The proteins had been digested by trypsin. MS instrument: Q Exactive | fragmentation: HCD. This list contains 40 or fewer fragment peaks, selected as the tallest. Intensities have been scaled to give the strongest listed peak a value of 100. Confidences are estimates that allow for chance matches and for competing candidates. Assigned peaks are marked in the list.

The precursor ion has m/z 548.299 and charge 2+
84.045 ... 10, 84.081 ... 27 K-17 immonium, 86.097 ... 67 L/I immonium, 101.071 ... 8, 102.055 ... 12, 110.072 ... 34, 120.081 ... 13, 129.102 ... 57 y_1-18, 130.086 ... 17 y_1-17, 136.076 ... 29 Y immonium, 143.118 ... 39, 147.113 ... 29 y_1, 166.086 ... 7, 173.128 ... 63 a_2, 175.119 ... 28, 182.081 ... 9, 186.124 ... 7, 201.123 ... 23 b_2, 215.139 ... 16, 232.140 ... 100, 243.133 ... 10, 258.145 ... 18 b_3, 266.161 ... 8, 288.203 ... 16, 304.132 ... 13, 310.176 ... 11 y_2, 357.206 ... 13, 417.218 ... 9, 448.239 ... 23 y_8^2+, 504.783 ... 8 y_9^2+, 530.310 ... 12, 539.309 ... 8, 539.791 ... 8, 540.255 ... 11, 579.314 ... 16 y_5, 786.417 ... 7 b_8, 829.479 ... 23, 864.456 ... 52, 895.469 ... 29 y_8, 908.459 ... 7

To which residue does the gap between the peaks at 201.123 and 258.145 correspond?
Gap of 57.022 observed, consistent with residue mass 57.021 for glycine (G).

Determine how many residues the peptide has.
The peptide is 10 residues long.

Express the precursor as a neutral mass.
1094.583 Da, where the mass equals 2 times (m/z − 1.00728).

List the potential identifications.
SLGMKPTAYK
Match confidence: 99%

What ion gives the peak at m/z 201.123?
m/z 201.123 is labelled b_2, which refers to the first 2 residues (SL), charge 1+.

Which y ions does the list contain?
y1, y2, y5, y8 and y9.

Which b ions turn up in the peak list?
b2, b3 and b8.